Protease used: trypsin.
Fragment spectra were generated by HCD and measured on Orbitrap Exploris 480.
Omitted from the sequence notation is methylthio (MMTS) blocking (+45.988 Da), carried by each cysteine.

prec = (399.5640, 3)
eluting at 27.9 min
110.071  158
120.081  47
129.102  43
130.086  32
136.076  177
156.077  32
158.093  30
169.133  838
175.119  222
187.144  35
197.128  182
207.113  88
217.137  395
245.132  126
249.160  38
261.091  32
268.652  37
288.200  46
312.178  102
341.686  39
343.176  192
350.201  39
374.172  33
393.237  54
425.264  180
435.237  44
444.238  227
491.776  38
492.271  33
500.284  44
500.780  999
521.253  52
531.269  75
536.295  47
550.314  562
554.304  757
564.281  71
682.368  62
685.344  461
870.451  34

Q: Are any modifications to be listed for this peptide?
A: No modifications to list.

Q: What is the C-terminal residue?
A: R, arginine.

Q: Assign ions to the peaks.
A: 175.119 -> y1, 350.201 -> y6^2, 444.238 -> y8^2, 500.780 -> y9^2, 550.314 -> y10^2, 197.128 -> b2, 158.093 -> y1-NH3, 341.686 -> y6-NH3^2, 435.237 -> y8-H2O^2, 491.776 -> y9-H2O^2, 492.271 -> y9-NH3^2, 169.133 -> a2

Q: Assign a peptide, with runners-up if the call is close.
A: {"PVLSTPSRPSR": "98%"}

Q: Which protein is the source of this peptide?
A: ATP-binding cassette sub-family D member 1 (Abcd1, D3ZHR2), residues 2 to 12.